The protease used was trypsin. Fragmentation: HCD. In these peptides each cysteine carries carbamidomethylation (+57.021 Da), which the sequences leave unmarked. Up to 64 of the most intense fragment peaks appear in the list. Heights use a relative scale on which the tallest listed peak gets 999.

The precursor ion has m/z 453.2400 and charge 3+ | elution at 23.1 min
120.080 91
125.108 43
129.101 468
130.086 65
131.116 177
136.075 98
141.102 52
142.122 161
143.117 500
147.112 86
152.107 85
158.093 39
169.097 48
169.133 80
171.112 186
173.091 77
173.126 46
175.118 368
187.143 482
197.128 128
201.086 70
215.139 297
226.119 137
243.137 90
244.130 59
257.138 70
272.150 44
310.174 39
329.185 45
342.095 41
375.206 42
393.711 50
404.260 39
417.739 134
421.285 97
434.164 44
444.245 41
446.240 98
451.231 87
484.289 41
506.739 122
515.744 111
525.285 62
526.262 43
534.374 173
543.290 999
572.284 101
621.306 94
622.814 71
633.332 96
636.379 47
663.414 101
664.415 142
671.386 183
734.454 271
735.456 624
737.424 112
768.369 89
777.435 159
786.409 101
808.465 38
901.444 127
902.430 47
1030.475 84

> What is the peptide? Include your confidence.
LTLEDDKPAAER, probability 0.99

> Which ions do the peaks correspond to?
543.29 y5, 187.14 a2, 175.12 y1, 215.14 b2, 671.39 y6, 197.13 b2-18, 901.44 y8, 506.74 y9-18(2+), 515.74 y9(2+), 786.41 y7, 572.28 b5, 446.24 y4, 243.14 int LE, 451.23 y8(2+), 1030.48 y9, 173.09 int AE-28, 622.81 y11(2+), 201.09 int AE, 525.29 y5-18, 244.13 int DK, 141.10 int PA-28, 393.71 y7(2+), 169.10 int PA, 272.15 y5(2+), 526.26 y5-17, 375.21 y3, 158.09 y1-17

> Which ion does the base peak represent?
The peak at m/z 543.290 is assigned to y5, which represents the last 5 residues (PAAER), charge 1+.